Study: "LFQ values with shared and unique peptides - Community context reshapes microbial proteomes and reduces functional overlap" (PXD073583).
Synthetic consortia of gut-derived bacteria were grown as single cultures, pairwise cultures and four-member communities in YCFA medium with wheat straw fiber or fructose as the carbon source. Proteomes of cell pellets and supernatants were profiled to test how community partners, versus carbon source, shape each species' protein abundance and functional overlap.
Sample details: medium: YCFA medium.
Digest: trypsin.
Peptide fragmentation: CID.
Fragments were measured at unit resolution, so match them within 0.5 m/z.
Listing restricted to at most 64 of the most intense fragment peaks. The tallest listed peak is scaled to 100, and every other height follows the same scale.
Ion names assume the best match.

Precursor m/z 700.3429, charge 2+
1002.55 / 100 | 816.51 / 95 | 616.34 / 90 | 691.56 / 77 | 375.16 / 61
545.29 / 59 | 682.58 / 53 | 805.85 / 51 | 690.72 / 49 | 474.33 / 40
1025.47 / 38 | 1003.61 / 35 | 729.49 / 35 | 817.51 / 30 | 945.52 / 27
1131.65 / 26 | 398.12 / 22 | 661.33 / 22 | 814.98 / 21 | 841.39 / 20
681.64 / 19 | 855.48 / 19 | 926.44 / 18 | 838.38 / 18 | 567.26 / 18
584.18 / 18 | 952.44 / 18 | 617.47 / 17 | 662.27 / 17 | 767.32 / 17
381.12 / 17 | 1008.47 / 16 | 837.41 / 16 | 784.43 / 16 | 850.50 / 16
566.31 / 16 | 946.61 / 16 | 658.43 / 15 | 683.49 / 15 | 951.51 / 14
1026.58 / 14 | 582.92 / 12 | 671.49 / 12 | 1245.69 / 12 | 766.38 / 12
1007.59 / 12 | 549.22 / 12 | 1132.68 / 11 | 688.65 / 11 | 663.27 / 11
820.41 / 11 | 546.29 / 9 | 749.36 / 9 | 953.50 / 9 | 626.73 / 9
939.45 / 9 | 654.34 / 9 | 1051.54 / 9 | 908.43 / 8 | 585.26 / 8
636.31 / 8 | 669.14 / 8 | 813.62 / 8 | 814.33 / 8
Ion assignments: 375.16 y3 +AER, 474.33 y4 +V, 545.29 y5 +A, 616.34 y6 +A, 729.49 y7 +L, 816.51 y8 +S, 945.52 y9 +E, 1002.55 y10 +G, 1131.65 y11 +E, 1245.69 y12 +N, 398.12 b4, 584.18 b6 +GE, 784.43 b8 +SL, 855.48 b9 +A, 926.44 b10 +A, 1025.47 b11 +V, 381.12 b4-NH3, 567.26 b6-NH3, 654.34 b7-NH3, 766.38 b8-H2O, 767.32 b8-NH3, 837.41 b9-H2O, 838.38 b9-NH3, 908.43 b10-H2O, 1007.59 b11-H2O, 1008.47 b11-NH3, 566.31 b6-H2O or y11²⁺, 691.56 p-H2O²⁺, 546.29 y5 isotope, 585.26 b6 isotope, 617.47 y6 isotope, 817.51 y8 isotope, 946.61 y9 isotope, 1003.61 y10 isotope, 1026.58 b11 isotope, 1132.68 y11 isotope
Peptide: GPNEGESLAAVAER
Match confidence: very high, 99%
Molecular formula: C57H94N18O23
Theoretical neutral mass: 1398.6739 Da
Bonds covered: 10 of 13
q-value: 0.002
Protein match: Phosphoglycerate kinase (pgk, A0A1M6EF15)
Protein positions: 68-81
Species: Butyrivibrio fibrisolvens
Observed mass: 1398.671 Da
Termini: one end was not made by the enzyme
Order not shown by the fragments: G1-P2, A12-R14